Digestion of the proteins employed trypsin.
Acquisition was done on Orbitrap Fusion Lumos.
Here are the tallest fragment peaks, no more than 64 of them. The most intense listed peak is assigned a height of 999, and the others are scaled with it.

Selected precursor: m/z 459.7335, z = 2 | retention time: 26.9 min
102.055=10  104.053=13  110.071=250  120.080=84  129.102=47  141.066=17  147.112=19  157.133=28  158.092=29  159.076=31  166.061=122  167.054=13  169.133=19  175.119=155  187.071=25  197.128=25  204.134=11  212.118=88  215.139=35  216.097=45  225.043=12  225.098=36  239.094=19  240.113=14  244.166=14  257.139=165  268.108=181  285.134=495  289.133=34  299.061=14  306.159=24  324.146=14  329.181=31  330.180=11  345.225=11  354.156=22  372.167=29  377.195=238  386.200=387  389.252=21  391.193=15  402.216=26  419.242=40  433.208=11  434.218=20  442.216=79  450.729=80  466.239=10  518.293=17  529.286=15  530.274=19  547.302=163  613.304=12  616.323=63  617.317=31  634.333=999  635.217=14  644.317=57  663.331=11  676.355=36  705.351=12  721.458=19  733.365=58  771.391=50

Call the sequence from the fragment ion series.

Precursor m/z = 459.7335, charge = 2+, neutral mass = 917.452 Da.

y ions in order from the C-terminus, measured from water plus a proton (19.018):
y1 175.119: +156.101 = R
y2 306.159: +131.040 = M
y3 419.242: +113.083 = L/I
y4 547.302: +128.060 = Q
y5 634.333: +87.031 = S
y6 771.391: +137.058 = H
Intact peptide (MH+) less the final y ion: 147.07 = F

Starting from a proton (1.007), the b series reads from the N-terminus:
b2 285.134: +284.127 = tentatively F + H, order unknown
b3 372.167: +87.033 = S
b5 613.304: +241.137 = tentatively L/I + Q, order unknown
Taking water and the last b ion from MH+ leaves 287.15 = tentatively M + R, or T + W, order unknown

Sequence matched: FHSQLMR (theoretical mass 917.454 Da). Caveat: nothing in these steps tells L from I.

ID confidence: near certain, 99%
Annotated peaks:
immonium M	104.053
immonium H	110.071
immonium F	120.080
y1-NH3	158.092
y1	175.119
internal-SQ	216.097
internal-HS	225.098
a2	257.139
b2	285.134
y2-NH3	289.133
y2	306.159
internal-SQL	329.181
b3-H2O	354.156
b3	372.167
y6-H2O^2+	377.195
y6^2+	386.200
y3-NH3	402.216
y3	419.242
prec-H2O^2+	450.729
internal-HSQL	466.239
y4-NH3	530.274
y4	547.302
b5	613.304
y5-H2O	616.323
y5	634.333
y6	771.391